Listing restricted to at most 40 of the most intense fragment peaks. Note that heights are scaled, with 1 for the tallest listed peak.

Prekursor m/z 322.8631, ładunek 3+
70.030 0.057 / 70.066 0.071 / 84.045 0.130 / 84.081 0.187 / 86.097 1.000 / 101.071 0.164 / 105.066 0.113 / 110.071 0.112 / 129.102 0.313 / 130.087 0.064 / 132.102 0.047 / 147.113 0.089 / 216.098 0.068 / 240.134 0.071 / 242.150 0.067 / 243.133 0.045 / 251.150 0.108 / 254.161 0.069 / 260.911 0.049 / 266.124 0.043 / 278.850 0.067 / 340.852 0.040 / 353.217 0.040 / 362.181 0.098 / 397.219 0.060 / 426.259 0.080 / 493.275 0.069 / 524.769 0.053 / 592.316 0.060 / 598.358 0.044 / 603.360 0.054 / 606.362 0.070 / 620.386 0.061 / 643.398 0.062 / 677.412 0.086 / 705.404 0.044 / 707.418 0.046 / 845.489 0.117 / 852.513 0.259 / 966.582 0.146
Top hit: SQKLLHQL
Estimated confidence: toss-up
Runners-up: HQKIISQL (toss-up)
More than one peptide fits the precursor and some of the fragments.
Observed mass: 965.567 Da
Assigned peaks for the first candidate:
86.097  imm. L/I
84.081  imm. K-NH3
101.071  imm. Q
84.045  imm. Q-NH3
110.071  imm. H
606.362  y5-NH3+
493.275  y4-NH3+
216.098  b2+
242.150  y2-H2O+
397.219  y3+
132.102  y1+
707.418  b6+
243.133  y2-NH3+

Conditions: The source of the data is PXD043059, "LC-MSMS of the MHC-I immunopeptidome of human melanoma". Derived from Homo sapiens. The sample: extract: MHC class I immunoprecipitated peptides. Digestion: none; peptides measured without protease treatment. MS/MS acquired on orbitrap.